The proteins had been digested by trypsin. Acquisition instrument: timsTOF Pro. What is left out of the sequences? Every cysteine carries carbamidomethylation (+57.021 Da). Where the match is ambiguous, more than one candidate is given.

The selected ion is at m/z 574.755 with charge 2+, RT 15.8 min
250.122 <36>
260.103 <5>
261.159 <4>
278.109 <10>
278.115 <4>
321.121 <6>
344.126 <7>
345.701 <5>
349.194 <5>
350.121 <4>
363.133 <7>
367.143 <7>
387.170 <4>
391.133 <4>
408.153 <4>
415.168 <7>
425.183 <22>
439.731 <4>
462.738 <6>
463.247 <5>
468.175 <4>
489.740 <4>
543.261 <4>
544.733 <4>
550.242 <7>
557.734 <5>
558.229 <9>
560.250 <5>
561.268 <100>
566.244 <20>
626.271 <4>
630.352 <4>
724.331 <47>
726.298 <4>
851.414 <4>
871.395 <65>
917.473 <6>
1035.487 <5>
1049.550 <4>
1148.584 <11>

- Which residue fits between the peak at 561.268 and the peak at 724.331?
  With a residue mass of 163.063, tyrosine (Y) matches the gap of 163.063.

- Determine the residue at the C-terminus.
  Lysine, written K.

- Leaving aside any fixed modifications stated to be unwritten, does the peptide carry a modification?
  No, none to report.

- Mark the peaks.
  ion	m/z
y5	561.27
y7	871.40
y6	724.33
a2	250.12
b3	425.18
precursor-17^2+	566.24
int(PDMA)	415.17
int(PDM)	344.13
y3	349.19
b2-18	260.10
b2	278.12
y5-18	543.26
b3-17	408.15

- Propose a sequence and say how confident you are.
  NYFYPDMAK
Confidence: 99%
Next best: n/a